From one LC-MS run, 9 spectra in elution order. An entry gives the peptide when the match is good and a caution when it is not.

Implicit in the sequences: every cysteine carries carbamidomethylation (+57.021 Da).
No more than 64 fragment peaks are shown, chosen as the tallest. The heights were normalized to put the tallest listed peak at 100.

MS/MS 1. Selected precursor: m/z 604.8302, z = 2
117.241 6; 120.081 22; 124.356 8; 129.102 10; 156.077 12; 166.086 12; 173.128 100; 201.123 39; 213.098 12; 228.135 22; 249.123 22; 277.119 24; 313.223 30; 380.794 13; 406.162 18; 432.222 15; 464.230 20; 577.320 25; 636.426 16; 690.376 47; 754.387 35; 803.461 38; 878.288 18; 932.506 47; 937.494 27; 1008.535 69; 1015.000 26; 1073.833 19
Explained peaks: 464.230 y4, 577.320 y5 +I, 937.494 y8 +NFV, 1008.535 y9 +A, 201.123 b2 +SI, 129.102 y1-18, 173.128 a2, 432.222 internal ANFV, 120.081 imm F
Top hit: SIANFVIDTTK
Assignment confidence: 90%
PTMs: none
Share of listed intensity explained: 43%
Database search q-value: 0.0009

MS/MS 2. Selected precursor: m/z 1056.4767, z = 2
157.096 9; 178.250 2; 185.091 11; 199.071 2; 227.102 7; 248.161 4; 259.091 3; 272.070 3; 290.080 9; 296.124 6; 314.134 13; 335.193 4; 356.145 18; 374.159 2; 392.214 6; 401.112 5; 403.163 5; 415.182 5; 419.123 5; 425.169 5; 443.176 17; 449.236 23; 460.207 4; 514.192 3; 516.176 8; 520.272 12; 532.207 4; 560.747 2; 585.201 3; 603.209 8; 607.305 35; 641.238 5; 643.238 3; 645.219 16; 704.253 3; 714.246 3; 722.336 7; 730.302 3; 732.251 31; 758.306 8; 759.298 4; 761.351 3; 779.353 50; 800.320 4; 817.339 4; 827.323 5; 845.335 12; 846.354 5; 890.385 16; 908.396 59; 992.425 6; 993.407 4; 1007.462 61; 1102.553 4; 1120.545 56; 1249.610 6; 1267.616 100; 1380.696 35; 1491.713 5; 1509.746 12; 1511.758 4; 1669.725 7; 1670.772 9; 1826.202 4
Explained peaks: 248.161 y2 +TK, 335.193 y3 +S, 392.214 y4 +G, 449.236 y5 +G, 520.272 y6 +A, 607.305 y7 +S, 722.336 y8 +D, 779.353 y9 +G, 908.396 y10 +E, 1007.462 y11 +V, 1120.545 y12 +L, 1267.616 y13 +F, 1380.696 y14 +I, 1509.746 y15 +E, 185.091 b2 +SP, 314.134 b3 +E, 443.176 b4 +E, 603.209 b5 +C, 732.251 b6 +E, 845.335 b7 +I, 890.385 y10-18, 1249.610 y13-18, 296.124 b3-18, 425.169 b4-18, 585.201 b5-18, 714.246 b6-18, 827.323 b7-18, 157.096 a2, 415.182 a4, 704.253 a6, 817.339 a7, 227.102 internal PE, 259.091 internal EE, 272.070 internal EC-18, 290.080 internal EC, 356.145 internal PEE, 401.112 internal EEC-18, 403.163 internal CEI, 419.123 internal EEC, 516.176 internal PEEC, 532.207 internal ECEI, 645.219 internal PEECE, 758.306 internal PEECEI
Top hit: SPEECEIFLVEGDSAGGSTK
Assignment confidence: 99%
PTMs: only the fixed ones
Share of listed intensity explained: 89%
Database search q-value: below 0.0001

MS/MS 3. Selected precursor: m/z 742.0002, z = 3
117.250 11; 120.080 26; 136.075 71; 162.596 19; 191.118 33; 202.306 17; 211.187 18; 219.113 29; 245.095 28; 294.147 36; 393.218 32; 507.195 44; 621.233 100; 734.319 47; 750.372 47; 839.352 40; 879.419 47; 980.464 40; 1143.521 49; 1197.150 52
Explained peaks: 294.147 y2 +M[Oxidation]K, 393.218 y3 +V, 750.372 y6 +DIE, 879.419 y7 +E, 980.464 y8 +T, 1143.521 y9 +Y, 219.113 b2 +AF, 839.352 b7, 191.118 a2, 245.095 internal PM[Oxidation], 507.195 internal PM[Oxidation]FD, 621.233 internal PM[Oxidation]FDN, 734.319 internal PM[Oxidation]FDNI, 120.080 imm F, 136.075 imm Y
Top hit: AFPM[Oxidation]FDNIEYTEDIEVM[Oxidation]K
Assignment confidence: 90%
PTMs: oxidation on M4 and oxidation on M17
Share of listed intensity explained: 85%
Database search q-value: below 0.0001

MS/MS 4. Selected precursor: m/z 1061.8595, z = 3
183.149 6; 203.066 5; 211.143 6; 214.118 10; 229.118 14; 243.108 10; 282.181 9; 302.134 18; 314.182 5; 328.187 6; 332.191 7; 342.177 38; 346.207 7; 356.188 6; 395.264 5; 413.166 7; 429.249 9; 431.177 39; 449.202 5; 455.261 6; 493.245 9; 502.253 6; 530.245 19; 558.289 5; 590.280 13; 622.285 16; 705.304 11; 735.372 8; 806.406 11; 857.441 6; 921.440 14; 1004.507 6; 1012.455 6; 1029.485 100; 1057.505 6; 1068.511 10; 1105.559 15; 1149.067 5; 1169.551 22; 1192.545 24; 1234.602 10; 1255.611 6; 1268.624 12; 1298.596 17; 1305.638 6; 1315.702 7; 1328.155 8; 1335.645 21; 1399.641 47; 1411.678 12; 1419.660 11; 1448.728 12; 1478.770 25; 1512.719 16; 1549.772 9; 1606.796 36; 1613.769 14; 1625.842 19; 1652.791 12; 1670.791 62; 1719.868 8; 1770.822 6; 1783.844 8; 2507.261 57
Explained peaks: 332.191 y3 +QGK, 590.280 y5 +EE, 705.304 y6 +D, 1029.485 y9 +PNL, 1192.545 y10 +Y, 1305.638 y11 +L, 1419.660 y12 +N, 1613.769 y14 +GH, 1670.791 y15 +G, 1149.067 y22(2+), 2507.261 y24 +PI, 203.066 b2 +SD, 302.134 b3 +V, 431.177 b4 +E, 530.245 b5 +V, 314.182 y3-18, 1012.455 y9-17, 1652.791 y15-18, 413.166 b4-18, 502.253 a5, 183.149 internal PI-28, 211.143 internal PI, 214.118 internal VGG, 229.118 internal VE, 282.181 internal PIA, 328.187 internal VEV, 342.177 internal NAVG, 395.264 internal PIAL, 429.249 internal FPIA
Top hit: SDVEVFPIALGTNAVGGHNLYPNLDEEQGK
Assignment confidence: 99%
PTMs: none
Share of listed intensity explained: 55%
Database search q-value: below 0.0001

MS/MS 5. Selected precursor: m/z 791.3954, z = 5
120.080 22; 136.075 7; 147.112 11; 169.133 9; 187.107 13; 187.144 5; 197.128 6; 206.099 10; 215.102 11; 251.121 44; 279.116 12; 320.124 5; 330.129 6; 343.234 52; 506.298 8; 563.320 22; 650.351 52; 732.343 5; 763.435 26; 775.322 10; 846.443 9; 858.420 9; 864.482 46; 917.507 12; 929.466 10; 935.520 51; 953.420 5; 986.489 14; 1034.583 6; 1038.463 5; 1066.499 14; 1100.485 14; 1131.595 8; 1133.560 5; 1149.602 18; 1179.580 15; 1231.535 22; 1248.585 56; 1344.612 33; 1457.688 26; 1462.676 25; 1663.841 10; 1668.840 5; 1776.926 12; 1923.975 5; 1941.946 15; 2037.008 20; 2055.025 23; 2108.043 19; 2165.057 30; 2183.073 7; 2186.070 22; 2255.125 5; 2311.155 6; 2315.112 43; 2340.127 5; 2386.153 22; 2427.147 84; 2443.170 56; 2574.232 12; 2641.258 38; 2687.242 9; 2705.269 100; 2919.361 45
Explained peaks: 147.112 y1 +K, 343.234 y3 +PV, 506.298 y4 +Y, 563.320 y5 +G, 650.351 y6 +S, 763.435 y7 +L, 864.482 y8 +T, 935.520 y9 +A, 1034.583 y10 +V, 279.116 b2 +MF, 775.322 b7, 1100.485 b10 +PVE, 1231.535 b11 +M, 1344.612 b12 +L, 1457.688 b13 +L, 1941.946 b17, 2055.025 b18 +L, 2186.070 b19 +M, 2315.112 b20 +E, 2386.153 b21 +A, 2443.170 b22 +G, 2705.269 b24 +FD, 2919.361 b26 +VD, 917.507 y9-18, 1131.595 y11-18, 2037.008 b18-18, 2687.242 b24-18, 251.121 a2, 169.133 internal PV-28, 187.107 internal DV-28, 197.128 internal PV, 215.102 internal DV, 320.124 internal GFD, 330.129 internal DVD, 120.080 imm F, 136.075 imm Y
Top hit: MFSTGNHPVEMLLPLHHLMEAGFDVDVATLSGYPVK
Assignment confidence: 99%
PTMs: none
Share of listed intensity explained: 67%
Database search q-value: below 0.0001

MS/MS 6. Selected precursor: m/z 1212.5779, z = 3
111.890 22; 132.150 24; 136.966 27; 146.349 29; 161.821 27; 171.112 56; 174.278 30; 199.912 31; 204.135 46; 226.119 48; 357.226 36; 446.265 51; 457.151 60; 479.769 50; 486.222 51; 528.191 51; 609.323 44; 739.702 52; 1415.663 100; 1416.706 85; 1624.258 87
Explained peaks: 204.135 y2 +GK, 446.265 y4 +LE, 609.323 y5 +Y, 1415.663 y12, 486.222 b5, 1624.258 y29-18(2+), 171.112 a2, 226.119 internal PQ, 528.191 internal PDEDA
Top hit: TPTADLEDDKPQLPDEDALGVTYEAIDNYLEGK
Assignment confidence: 60%

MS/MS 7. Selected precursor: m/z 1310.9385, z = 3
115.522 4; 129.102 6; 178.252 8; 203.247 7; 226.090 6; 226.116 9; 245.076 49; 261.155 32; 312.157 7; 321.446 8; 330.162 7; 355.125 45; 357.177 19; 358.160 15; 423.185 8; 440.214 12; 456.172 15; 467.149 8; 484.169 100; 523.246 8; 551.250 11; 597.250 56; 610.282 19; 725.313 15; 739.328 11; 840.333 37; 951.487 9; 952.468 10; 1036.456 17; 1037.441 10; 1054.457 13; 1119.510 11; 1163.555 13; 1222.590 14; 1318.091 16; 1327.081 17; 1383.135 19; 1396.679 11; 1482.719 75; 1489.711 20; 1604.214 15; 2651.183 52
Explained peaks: 261.155 y2 +NK, 523.246 y4 +FD, 610.282 y5 +S, 739.328 y6 +E, 951.487 y8 +VL, 1163.555 y10 +PD, 1482.719 y12 +YR, 2651.183 y22, 1489.711 y25(2+) +TLL, 355.125 b3 +[Gln->pyro-Glu]-QQD, 484.169 b4 +E, 597.250 b5 +L, 725.313 b6 +Q, 840.333 b7 +D, 1054.457 b9 +IT, 129.102 y1-18, 467.149 b4-17, 1036.456 b9-18, 1037.441 b9-17, 456.172 a4, 245.076 internal DE, 312.157 internal PDV, 357.177 internal LQD, 358.160 internal DEL
Top hit: [Gln->pyro-Glu]-QQDELQDITLLGNQDNTYNFDYRPDVLESFDNK
Assignment confidence: 90%
PTMs: cyclisation to pyroglutamate on the N-terminus
Share of listed intensity explained: 77%
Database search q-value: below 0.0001

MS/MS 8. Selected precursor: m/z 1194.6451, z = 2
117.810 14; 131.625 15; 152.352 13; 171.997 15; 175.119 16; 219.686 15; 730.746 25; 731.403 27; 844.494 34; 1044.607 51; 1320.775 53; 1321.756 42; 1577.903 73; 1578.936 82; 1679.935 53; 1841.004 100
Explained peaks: 175.119 y1 +R, 731.403 y6, 844.494 y7 +I, 1044.607 y9 +SL, 1320.775 y11 +YL, 1577.903 y14 +GSL, 1841.004 b17-17
Top hit: YVGNIYTGSLYLSLISLLENR
Assignment confidence: 90%
PTMs: none
Share of listed intensity explained: 56%
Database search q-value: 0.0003

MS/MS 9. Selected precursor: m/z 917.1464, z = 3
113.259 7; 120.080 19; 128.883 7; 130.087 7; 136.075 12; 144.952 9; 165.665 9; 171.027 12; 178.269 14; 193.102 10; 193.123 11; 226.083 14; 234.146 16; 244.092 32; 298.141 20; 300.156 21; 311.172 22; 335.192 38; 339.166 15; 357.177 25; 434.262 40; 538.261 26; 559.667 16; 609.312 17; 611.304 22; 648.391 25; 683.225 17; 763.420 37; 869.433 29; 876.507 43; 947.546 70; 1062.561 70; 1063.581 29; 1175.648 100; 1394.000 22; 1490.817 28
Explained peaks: 234.146 y2 +SK, 335.192 y3 +T, 434.262 y4 +V, 648.391 y6 +TI, 763.420 y7 +D, 876.507 y8 +I, 947.546 y9 +A, 1062.561 y10 +D, 1175.648 y11 +I, 1490.817 y14 +DTV, 244.092 b2 +EN, 357.177 b3 +I, 869.433 b8, 130.087 y1-17, 226.083 b2-18, 339.166 b3-18, 538.261 b5-18, 300.156 internal IDA, 136.075 imm Y
Top hit: ENIQAALEYGAVDTVIDAIDTIVTSK
Assignment confidence: 99%
PTMs: none
Share of listed intensity explained: 71%
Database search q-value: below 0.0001

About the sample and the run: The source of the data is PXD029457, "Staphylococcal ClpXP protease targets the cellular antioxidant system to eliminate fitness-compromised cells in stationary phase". The sample comes from Staphylococcus aureus. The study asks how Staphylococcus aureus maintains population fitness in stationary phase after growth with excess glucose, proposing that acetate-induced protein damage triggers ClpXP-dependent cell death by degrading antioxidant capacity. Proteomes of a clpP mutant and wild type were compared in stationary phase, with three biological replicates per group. Digestion: trypsin. Data were collected on Orbitrap Fusion Lumos.